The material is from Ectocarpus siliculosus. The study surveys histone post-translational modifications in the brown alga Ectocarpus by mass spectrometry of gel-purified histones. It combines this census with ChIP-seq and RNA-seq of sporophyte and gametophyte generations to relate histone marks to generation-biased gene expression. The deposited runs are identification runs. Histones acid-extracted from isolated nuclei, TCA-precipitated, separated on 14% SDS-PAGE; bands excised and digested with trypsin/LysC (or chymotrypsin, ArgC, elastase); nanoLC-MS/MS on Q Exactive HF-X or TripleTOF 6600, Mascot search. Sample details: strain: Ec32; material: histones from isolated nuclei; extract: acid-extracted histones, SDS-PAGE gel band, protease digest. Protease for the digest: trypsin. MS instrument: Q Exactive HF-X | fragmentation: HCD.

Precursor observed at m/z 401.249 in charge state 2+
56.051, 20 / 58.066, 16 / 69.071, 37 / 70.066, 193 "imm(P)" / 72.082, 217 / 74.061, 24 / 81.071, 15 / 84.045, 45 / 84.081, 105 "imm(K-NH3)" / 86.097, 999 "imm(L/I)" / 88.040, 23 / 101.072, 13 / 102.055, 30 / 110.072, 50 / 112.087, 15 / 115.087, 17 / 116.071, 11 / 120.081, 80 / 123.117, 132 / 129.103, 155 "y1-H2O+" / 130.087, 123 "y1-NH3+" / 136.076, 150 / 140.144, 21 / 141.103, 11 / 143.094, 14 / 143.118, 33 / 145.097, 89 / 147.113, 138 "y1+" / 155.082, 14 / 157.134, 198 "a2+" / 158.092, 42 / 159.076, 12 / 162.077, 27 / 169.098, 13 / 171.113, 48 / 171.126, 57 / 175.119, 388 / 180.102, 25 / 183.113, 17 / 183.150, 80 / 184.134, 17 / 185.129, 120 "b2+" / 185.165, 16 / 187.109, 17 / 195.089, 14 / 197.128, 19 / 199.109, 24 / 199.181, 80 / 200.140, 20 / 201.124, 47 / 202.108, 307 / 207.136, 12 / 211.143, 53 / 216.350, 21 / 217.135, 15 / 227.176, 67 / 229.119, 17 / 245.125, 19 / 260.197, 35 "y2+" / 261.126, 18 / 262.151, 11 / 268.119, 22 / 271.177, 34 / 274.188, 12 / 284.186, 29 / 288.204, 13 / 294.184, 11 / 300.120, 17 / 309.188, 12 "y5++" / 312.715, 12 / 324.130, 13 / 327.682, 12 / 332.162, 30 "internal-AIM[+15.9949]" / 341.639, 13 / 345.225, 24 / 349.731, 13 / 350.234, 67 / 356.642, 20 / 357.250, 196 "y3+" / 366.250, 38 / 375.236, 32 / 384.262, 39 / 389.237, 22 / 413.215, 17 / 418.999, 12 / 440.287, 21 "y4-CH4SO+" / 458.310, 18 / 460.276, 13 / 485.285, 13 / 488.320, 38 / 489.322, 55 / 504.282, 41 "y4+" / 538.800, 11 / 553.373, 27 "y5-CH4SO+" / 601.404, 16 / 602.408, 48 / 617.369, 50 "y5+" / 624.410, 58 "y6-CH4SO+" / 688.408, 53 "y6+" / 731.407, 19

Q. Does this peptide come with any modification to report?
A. Yes (oxidation on M4).

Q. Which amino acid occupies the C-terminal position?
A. The residue is lysine (K).

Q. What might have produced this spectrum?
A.
- IAIM[+15.9949]PIK, 99%

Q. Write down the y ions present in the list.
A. y1, y2, y3, y4, y5 and y6.

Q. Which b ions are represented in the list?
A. b2.

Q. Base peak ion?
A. The ion imm(L/I) accounts for m/z 86.097: the immonium ion of leucine or isoleucine.

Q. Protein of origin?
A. Photosystem I P700 chlorophyll a apoprotein A1 (psaA, D1J7A3), residues 519 to 525.